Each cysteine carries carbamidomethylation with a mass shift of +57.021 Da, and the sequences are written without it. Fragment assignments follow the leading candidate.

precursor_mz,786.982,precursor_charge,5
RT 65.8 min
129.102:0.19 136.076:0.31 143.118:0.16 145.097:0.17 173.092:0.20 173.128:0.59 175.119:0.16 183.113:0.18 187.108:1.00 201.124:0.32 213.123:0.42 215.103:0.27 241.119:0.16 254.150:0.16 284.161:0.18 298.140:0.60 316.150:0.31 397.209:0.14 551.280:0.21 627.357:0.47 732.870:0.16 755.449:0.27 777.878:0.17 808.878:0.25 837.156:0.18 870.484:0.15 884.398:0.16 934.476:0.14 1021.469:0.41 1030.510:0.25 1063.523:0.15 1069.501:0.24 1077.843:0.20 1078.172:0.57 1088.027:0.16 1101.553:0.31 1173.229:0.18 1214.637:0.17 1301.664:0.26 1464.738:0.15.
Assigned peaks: 136.076 (immonium Y), 145.097 (int(TA-CO)), 173.092 (int(TA)), 173.128 (int(VT-CO)), 175.119 (y1), 183.113 (int(VT-H2O)), 187.108 (a2), 201.124 (int(VT)), 215.103 (b2), 298.140 (b3-H2O), 316.150 (b3), 397.209 (b4-H2O), 551.280 (y9 2+), 627.357 (y5), 732.870 (y12 2+), 755.449 (y6), 870.484 (b9), 1030.510 (y8), 1077.843 (y27 3+), 1078.172 (y27 3+ 13C), 1101.553 (y9), 1214.637 (y10), 1301.664 (y11), 1464.738 (y12)
Proposed peptide: DVTVTAIGIGDMFHEK[Carbamyl]HESENLYSIACDKPQQVR (90%)
Mods: carbamylation on K16
Share of listed intensity explained: 69%
Backbone bonds with an ion: 12 of 33
Protein match: Collagen alpha-2(VI) chain (COL6A2, P12110)
Organism: Homo sapiens

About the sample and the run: The material is from Homo sapiens. Recorded for this sample: clinical group: histologically normal; time: adult; material: prostate; extract: SDS-PAGE gel protein fractionation; method: gel fractionation, LTQ Orbitrap Elite; fraction: 06. Digestion was done with trypsin. Acquired with HCD fragmentation.